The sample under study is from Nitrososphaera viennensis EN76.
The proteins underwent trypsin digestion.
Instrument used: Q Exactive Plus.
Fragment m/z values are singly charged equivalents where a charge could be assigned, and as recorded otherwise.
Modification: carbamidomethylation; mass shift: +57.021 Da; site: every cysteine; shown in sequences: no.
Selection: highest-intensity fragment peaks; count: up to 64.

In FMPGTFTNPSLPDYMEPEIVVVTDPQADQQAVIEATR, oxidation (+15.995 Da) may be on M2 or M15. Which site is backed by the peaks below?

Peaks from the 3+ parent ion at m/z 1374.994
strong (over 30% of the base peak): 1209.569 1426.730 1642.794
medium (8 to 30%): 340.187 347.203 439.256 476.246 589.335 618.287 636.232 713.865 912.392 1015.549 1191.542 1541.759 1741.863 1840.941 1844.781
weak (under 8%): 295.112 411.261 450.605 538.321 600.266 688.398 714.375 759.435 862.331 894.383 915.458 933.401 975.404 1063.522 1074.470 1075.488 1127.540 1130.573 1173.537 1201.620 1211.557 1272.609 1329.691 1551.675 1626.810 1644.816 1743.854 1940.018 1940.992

The modification must be on M2, not on M15, to fit b2 at 295.112, b8 at 912.392 and b11 at 1209.569. Result: site M2, FM[Oxidation]PGTFTNPSLPDYMEPEIVVVTDPQADQQAVIEATR.

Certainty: 99%
Fragment ions:
y13 1426.730
y15 1642.794
b11 1209.569
y14 1541.759
b16 1844.781
y16 1741.863
y4 476.246
int PEI 340.187
b11-H2O 1191.542
int PEIV 439.256
y9 1015.549
int PGTFTN 618.287
y5 589.335
int PDYME 636.232
b8 912.392
y13²⁺ 713.865
y3 347.203
y17 1840.941
y6 688.398
y11 1201.620
b8-H2O 894.383
int PEIVV 538.321
y10 1130.573
y12 1329.691
y7 759.435
y18 1940.018
b2 295.112